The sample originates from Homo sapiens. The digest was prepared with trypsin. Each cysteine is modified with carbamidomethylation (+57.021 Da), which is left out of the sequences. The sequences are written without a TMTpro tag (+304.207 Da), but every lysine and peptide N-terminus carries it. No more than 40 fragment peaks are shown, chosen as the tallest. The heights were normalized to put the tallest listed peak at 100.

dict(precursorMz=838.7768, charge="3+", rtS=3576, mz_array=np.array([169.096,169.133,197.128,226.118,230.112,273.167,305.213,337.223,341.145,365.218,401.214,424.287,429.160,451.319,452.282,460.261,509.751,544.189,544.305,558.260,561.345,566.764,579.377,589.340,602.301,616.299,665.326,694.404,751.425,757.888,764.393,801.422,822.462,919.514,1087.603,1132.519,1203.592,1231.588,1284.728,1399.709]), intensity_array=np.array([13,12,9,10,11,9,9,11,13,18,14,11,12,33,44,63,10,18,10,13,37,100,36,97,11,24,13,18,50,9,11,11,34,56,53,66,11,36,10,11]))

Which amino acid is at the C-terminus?
K, that is, lysine.

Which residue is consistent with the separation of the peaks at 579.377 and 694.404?
Between the peaks lies a gap of 115.027, matching aspartate (D), for which the residue mass is 115.027.

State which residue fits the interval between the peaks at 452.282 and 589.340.
They sit 137.058 apart, and that matches histidine (H) (residue mass 137.059).

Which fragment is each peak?
169.10	internal PA
169.13	internal VP-CO
197.13	internal VP
226.12	internal PAG
305.21	whole tag
341.15	internal PAGD
365.22	internal PVPA
401.21	b4 2+
424.29	a1
429.16	internal PDTD
451.32	y1
452.28	b1
460.26	y6 2+
544.19	internal PDTDD
544.31	y8 2+
561.35	a2
566.76	b7 2+
579.38	y2
589.34	b2
616.30	b8 2+
694.40	y3
751.43	y4
801.42	b4
822.46	y5
919.51	y6
1087.60	y8
1132.52	b7
1203.59	a8
1231.59	b8

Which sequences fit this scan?
FHPDTDDVPVPAPAGDQK
Chance of being right: 99%

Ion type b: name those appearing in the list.
b1, b2, b4, b7 and b8.

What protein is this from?
Nucleobindin-1 (NUCB1, Q02818), residues 422 to 439.